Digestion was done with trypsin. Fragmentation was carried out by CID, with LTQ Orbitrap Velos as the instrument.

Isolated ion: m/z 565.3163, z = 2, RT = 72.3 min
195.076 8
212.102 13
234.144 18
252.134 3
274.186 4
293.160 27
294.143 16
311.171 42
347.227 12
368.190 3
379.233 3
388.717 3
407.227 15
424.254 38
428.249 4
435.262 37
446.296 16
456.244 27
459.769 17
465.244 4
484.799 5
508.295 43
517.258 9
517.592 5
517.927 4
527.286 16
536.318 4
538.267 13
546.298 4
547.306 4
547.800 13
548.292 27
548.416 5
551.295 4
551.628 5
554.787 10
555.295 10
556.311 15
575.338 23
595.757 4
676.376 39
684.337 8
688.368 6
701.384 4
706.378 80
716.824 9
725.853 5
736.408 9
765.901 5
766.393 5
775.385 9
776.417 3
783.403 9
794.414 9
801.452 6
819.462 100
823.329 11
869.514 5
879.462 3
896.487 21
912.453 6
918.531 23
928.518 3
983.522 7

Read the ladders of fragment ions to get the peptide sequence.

The precursor at m/z 565.3163 with charge 2+ has a neutral mass of 1128.618 Da.

y ions: C-terminus first, starting mass water plus a proton (19.018):
y2 234.144: +215.126 = a gap that fits K + S (order open)
y3 347.227: +113.083 = L/I
y4 446.296: +99.069 = V
y5 575.338: +129.042 = E
y6 706.378: +131.040 = M
y7 819.462: +113.084 = L/I
y8 918.531: +99.069 = V
From the last y ion up to MH+: 211.09 = a gap that fits N + P (order open)

b ladder, read from the N-terminal end, beginning with a proton (1.007):
b2 212.102: +211.095 = a gap that fits N + P (order open)
b3 311.171: +99.069 = V
b4 424.254: +113.083 = L/I
b5 555.295: +131.041 = M
b6 684.337: +129.042 = E
b7 783.403: +99.066 = V
b8 896.487: +113.084 = L/I
b9 983.522: +87.035 = S
From the last b ion to the whole peptide (MH+, less water): 128.09 = K

Putting the steps together: <gap 211.095>VLMEVLSK. This is not a full sequence. Any L could be I.

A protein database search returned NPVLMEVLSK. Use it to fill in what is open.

- NP: calculated 211.096, observed 211.095
Peptide mass: 1128.621 Da (calculated).

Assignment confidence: confident
Fragment annotation:
819.462	y7
706.378	y6
508.295	y9++
311.171	b3
424.254	b4
293.160	b3-H2O
918.531	y8
575.338	y5
896.487	b8
234.144	y2
459.769	y8++
446.296	y4
294.143	b3-NH3
407.227	b4-NH3
556.311	p-H2O++
212.102	b2
538.267	b5-NH3
347.227	y3
555.295	b5
783.403	b7
684.337	b6
195.076	b2-NH3
983.522	b9
801.452	y7-H2O
688.368	y6-H2O
879.462	b8-NH3